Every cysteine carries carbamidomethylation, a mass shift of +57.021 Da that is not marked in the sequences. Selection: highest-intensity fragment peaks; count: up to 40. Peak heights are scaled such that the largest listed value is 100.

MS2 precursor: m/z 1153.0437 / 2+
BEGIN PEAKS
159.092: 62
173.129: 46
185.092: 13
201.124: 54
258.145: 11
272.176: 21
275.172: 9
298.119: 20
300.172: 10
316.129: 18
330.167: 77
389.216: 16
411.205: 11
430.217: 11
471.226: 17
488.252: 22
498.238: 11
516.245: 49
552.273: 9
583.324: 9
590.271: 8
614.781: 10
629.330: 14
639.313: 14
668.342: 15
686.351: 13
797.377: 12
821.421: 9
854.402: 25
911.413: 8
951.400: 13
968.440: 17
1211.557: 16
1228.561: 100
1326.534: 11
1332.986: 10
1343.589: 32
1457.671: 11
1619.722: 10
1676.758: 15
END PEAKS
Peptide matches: {"SLEWIGYIDPYNGGTSYNQK": "99%"}
Monoisotopic mass: 2304.0699 Da
Matched intensity: 83%
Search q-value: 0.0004
Precursor neutral mass: 2304.073 Da
Assigned peaks:
BEGIN PEAKS
159.092: 62 imm(W)
173.129: 46 a2
185.092: 13 unassigned
201.124: 54 b2
258.145: 11 y2-NH3
272.176: 21 internal WI-CO
275.172: 9 y2
298.119: 20 internal EW-H2O
300.172: 10 internal WI
316.129: 18 internal EW
330.167: 77 b3
389.216: 16 y3
411.205: 11 unassigned
430.217: 11 unassigned
471.226: 17 unassigned
488.252: 22 a4
498.238: 11 b4-H2O
516.245: 49 b4
552.273: 9 y4
583.324: 9 unassigned
590.271: 8 unassigned
614.781: 10 y11(2+)
629.330: 14 b5
639.313: 14 y5
668.342: 15 b6-H2O
686.351: 13 b6
797.377: 12 y7
821.421: 9 unassigned
854.402: 25 y8
911.413: 8 unassigned
951.400: 13 unassigned
968.440: 17 y9
1211.557: 16 unassigned
1228.561: 100 y11
1326.534: 11 unassigned
1332.986: 10 unassigned
1343.589: 32 y12
1457.671: 11 unassigned
1619.722: 10 y14
1676.758: 15 y15
END PEAKS

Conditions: Digestion enzyme: trypsin. MS instrument: Q Exactive HF | fragmentation: HCD.